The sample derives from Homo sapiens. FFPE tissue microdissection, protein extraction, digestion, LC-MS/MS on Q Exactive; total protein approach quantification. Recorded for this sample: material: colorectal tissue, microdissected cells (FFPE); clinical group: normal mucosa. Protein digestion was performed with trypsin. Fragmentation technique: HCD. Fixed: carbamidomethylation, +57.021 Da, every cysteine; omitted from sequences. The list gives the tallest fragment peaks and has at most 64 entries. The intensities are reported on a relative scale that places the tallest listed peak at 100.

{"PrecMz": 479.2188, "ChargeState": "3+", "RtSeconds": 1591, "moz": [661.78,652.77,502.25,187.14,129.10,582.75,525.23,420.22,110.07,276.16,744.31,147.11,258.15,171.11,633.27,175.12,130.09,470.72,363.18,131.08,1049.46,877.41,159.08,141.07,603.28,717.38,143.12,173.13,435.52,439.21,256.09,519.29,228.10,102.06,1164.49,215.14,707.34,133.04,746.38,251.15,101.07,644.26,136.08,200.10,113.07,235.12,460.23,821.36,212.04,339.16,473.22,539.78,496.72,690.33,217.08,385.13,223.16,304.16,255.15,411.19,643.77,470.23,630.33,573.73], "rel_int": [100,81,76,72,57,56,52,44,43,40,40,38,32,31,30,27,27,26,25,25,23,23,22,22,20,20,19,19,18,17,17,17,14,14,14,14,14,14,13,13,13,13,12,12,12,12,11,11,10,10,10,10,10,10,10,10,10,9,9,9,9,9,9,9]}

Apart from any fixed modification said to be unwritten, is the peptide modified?
The answer is no.

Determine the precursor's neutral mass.
Multiplying (m/z − 1.00728) by 3 gives a neutral mass of 1434.635 Da.

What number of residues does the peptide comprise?
Residue count: 13.

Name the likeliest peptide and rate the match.
IGTDGDCSKPEEK
Estimated confidence: high, 99%
Runners-up: nothing close

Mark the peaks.
102.06 immonium E, 129.10 y1-H2O, 130.09 y1-NH3, 131.08 int(GT-CO), 133.04 immonium C(cam), 141.07 int(GT-H2O), 143.12 a2, 147.11 y1, 159.08 int(GT), 171.11 b2, 217.08 int(TD), 258.15 y2-H2O, 276.16 y2, 439.21 y7²⁺, 473.22 int(CSKP), 496.72 y8²⁺, 502.25 y4, 525.23 y9²⁺, 573.73 y10-H2O²⁺, 582.75 y10²⁺, 633.27 y11²⁺, 652.77 y12-H2O²⁺, 661.78 y12²⁺, 717.38 y6, 877.41 y7, 1049.46 y9, 1164.49 y10